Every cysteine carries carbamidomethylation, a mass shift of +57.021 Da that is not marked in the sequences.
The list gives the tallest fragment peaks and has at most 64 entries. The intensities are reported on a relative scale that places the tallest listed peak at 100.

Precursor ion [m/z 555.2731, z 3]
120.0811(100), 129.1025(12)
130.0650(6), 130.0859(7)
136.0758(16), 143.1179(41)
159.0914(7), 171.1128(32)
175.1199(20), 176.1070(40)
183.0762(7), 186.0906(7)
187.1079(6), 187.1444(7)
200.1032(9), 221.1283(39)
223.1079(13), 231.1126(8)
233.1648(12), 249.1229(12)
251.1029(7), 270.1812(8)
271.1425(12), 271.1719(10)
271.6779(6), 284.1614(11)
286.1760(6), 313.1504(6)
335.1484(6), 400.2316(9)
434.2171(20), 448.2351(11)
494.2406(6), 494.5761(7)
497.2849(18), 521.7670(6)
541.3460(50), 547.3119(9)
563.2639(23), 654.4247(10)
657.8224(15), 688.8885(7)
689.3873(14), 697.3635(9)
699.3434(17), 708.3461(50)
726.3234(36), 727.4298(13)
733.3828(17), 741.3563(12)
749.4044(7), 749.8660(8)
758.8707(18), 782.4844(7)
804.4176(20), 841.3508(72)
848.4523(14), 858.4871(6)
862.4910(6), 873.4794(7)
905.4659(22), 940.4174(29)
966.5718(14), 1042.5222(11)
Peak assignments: 175.1199 y1 +R, 335.1484 y2 +C, 448.2351 y3 +I, 733.3828 y5 +WV, 804.4176 y6 +A, 905.4659 y7 +T, 1042.5222 y8 +H, 521.7670 y8(2+), 657.8224 y11(2+) +GNT, 708.3461 y12(2+) +T, 758.8707 y13(2+) +T, 249.1229 b2 +FT, 699.3434 y12-H2O(2+), 749.8660 y13-H2O(2+), 231.1126 b2-H2O, 221.1283 a2, 120.0811 F immonium, 159.0914 W immonium
Peptide matches:
1. FTTGNTHTAWVICR	very strong
Chemical formula: C73H110N22O21S; Monoisotopic mass: 1662.7937 Da; Mass error: +2.3 ppm; Bonds covered: 10 of 13; Precursor neutral mass: 1662.797 Da; Residues whose order the peaks leave open: G4-T6, W10-V11

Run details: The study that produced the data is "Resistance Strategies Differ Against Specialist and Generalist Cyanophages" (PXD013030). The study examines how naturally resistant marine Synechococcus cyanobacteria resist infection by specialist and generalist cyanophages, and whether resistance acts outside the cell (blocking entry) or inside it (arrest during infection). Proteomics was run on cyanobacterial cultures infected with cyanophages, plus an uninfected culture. Sample conditions: organism: Synechococcus; treatment: cyanophage infection. Cleavage enzyme: trypsin. Recorded with HCD fragmentation (instrument: Q Exactive).